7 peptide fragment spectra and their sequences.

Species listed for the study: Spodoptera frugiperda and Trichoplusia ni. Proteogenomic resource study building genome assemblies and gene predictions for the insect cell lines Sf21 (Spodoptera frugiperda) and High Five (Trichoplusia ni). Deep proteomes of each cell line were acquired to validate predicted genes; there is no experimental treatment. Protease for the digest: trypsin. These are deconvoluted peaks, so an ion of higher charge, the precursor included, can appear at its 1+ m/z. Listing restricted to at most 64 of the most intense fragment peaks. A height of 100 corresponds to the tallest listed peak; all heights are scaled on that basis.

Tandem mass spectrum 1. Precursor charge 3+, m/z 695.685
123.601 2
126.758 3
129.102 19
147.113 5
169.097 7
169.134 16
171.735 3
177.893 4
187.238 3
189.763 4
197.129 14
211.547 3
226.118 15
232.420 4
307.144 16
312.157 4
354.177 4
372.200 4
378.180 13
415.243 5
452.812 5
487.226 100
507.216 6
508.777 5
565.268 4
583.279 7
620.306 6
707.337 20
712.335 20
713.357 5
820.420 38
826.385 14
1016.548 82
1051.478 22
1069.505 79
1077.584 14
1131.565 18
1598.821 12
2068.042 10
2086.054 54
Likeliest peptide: TRNDPQNKDPVLSLEAC(cam)K
Est. probability: 0.99
Assigned peaks:
123.601 2 none
126.758 3 none
129.102 19 y1-18
147.113 5 y1
169.097 7 none
169.134 16 int PV-28
171.735 3 none
177.893 4 none
187.238 3 none
189.763 4 none
197.129 14 int PV
211.547 3 none
226.118 15 int PQ
232.420 4 none
307.144 16 y2
312.157 4 int DPV
354.177 4 y6^2
372.200 4 b3
378.180 13 y3
415.243 5 none
452.812 5 none
487.226 100 b4
507.216 6 y4
508.777 5 y9^2
565.268 4 none
583.279 7 none
620.306 6 y5
707.337 20 y6
712.335 20 b6
713.357 5 none
820.420 38 y7
826.385 14 b7
1016.548 82 y9
1051.478 22 b9-18
1069.505 79 b9
1077.584 14 none
1131.565 18 y10
1598.821 12 y14
2068.042 10 none
2086.054 54 none

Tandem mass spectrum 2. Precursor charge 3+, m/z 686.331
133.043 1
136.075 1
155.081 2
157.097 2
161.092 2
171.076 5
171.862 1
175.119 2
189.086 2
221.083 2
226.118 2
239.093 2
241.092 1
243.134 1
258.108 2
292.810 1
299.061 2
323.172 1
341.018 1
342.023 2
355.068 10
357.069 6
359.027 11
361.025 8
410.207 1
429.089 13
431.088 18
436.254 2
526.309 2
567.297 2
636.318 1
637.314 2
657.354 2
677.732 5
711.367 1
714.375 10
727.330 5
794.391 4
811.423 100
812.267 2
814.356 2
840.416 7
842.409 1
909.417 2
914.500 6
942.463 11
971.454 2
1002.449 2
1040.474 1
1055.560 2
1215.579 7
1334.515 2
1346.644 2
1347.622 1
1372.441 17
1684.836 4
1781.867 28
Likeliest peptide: TSSPPQLMC(cam)LMPGMTLHR
Est. probability: 0.99
Assigned peaks:
133.043 1 immonium C(cam)
136.075 1 none
155.081 2 int PG
157.097 2 none
161.092 2 a2
171.076 5 b2-18
171.862 1 none
175.119 2 y1
189.086 2 b2
221.083 2 none
226.118 2 int PQ
239.093 2 none
241.092 1 none
243.134 1 none
258.108 2 b3-18
292.810 1 none
299.061 2 none
323.172 1 int PPQ
341.018 1 none
342.023 2 none
355.068 10 none
357.069 6 none
359.027 11 none
361.025 8 none
410.207 1 int SPPQ
429.089 13 none
431.088 18 none
436.254 2 int PPQL
526.309 2 y4
567.297 2 int PPQLM
636.318 1 none
637.314 2 int PGMTLH
657.354 2 y5
677.732 5 none
711.367 1 b7
714.375 10 y6
727.330 5 int PPQLMC(cam)
794.391 4 y13^2
811.423 100 y7
812.267 2 none
814.356 2 none
840.416 7 none
842.409 1 b8
909.417 2 none
914.500 6 none
942.463 11 y8
971.454 2 none
1002.449 2 b9
1040.474 1 none
1055.560 2 y9
1215.579 7 y10
1334.515 2 none
1346.644 2 y11
1347.622 1 none
1372.441 17 none
1684.836 4 y14
1781.867 28 y15

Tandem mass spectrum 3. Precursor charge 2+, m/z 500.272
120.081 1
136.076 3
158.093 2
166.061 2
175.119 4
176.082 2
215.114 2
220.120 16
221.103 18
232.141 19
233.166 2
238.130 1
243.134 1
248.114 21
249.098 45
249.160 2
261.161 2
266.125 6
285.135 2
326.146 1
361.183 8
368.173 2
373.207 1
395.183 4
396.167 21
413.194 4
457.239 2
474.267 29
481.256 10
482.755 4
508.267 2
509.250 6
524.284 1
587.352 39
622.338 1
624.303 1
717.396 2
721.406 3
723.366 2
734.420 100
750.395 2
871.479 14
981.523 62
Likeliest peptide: QHFILEGR
Est. probability: 0.99
Assigned peaks:
120.081 1 immonium F
136.076 3 none
158.093 2 y1-17
166.061 2 none
175.119 4 y1
176.082 2 none
215.114 2 y2-17
220.120 16 none
221.103 18 none
232.141 19 y2
233.166 2 int FI-28
238.130 1 a2
243.134 1 int LE
248.114 21 b2-18
249.098 45 b2-17
249.160 2 none
261.161 2 int FI
266.125 6 b2
285.135 2 int HF
326.146 1 none
361.183 8 y3
368.173 2 none
373.207 1 none
395.183 4 b3-18
396.167 21 b3-17
413.194 4 b3
457.239 2 y4-17
474.267 29 y4
481.256 10 none
482.755 4 none
508.267 2 b4-18
509.250 6 b4-17
524.284 1 none
587.352 39 y5
622.338 1 b5-17
624.303 1 none
717.396 2 y6-17
721.406 3 none
723.366 2 none
734.420 100 y6
750.395 2 b6-18
871.479 14 y7
981.523 62 none

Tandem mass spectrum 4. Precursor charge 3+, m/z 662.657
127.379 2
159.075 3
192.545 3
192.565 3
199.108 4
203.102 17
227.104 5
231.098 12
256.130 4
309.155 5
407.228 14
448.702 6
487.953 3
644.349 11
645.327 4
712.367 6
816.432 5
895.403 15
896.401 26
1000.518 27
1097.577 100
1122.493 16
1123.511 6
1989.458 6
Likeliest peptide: TESGSTPASAPPSPWETKR
Est. probability: 0.90
Assigned peaks:
127.379 2 none
159.075 3 int AS
192.545 3 none
192.565 3 none
199.108 4 int TP
203.102 17 a2
227.104 5 none
231.098 12 b2
256.130 4 int PAS
309.155 5 none
407.228 14 none
448.702 6 none
487.953 3 none
644.349 11 none
645.327 4 none
712.367 6 y13^2
816.432 5 y6
895.403 15 none
896.401 26 none
1000.518 27 y8
1097.577 100 y9
1122.493 16 none
1123.511 6 none
1989.458 6 none

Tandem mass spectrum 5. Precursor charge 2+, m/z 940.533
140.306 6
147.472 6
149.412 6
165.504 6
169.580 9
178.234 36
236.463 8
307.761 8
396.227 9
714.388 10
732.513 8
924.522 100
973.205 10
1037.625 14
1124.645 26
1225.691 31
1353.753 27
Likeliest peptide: QVSVLQTSIPLPASAAAAR
Est. probability: 0.90
Assigned peaks:
140.306 6 none
147.472 6 none
149.412 6 none
165.504 6 none
169.580 9 none
178.234 36 none
236.463 8 none
307.761 8 none
396.227 9 b4-18
714.388 10 y8
732.513 8 none
924.522 100 y10
973.205 10 none
1037.625 14 y11
1124.645 26 y12
1225.691 31 y13
1353.753 27 y14

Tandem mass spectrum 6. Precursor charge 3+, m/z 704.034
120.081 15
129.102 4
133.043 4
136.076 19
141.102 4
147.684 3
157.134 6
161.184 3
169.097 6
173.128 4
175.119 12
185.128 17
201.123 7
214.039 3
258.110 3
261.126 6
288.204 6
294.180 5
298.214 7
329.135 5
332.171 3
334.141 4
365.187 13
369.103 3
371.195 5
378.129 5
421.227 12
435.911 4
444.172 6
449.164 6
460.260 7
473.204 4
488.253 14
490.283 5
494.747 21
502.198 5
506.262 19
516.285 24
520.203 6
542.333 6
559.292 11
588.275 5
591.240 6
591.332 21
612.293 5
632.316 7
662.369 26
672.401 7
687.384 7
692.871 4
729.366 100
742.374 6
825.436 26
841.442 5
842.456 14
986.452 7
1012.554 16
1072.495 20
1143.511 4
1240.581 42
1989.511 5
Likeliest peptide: ALLLNMTLPASC(cam)YATMALR
Est. probability: 0.99
Assigned peaks:
120.081 15 none
129.102 4 none
133.043 4 immonium C(cam)
136.076 19 immonium Y
141.102 4 none
147.684 3 none
157.134 6 a2
161.184 3 none
169.097 6 none
173.128 4 none
175.119 12 y1
185.128 17 b2
201.123 7 none
214.039 3 none
258.110 3 none
261.126 6 none
288.204 6 y2
294.180 5 none
298.214 7 b3
329.135 5 none
332.171 3 none
334.141 4 none
365.187 13 none
369.103 3 none
371.195 5 none
378.129 5 none
421.227 12 none
435.911 4 none
444.172 6 none
449.164 6 none
460.260 7 none
473.204 4 none
488.253 14 none
490.283 5 y4
494.747 21 none
502.198 5 none
506.262 19 none
516.285 24 none
520.203 6 none
542.333 6 none
559.292 11 none
588.275 5 none
591.240 6 none
591.332 21 y5
612.293 5 none
632.316 7 none
662.369 26 y6
672.401 7 none
687.384 7 none
692.871 4 none
729.366 100 none
742.374 6 none
825.436 26 y7
841.442 5 none
842.456 14 none
986.452 7 none
1012.554 16 none
1072.495 20 y9
1143.511 4 y10
1240.581 42 y11
1989.511 5 none

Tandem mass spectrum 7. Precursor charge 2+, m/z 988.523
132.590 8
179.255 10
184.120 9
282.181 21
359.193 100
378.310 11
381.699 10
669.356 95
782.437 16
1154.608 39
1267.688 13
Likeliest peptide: VSLFDFLEDKLPNVPDK
Est. probability: 0.90
Assigned peaks:
132.590 8 none
179.255 10 none
184.120 9 none
282.181 21 b3-18
359.193 100 y3
378.310 11 none
381.699 10 none
669.356 95 y6
782.437 16 y7
1154.608 39 y10
1267.688 13 y11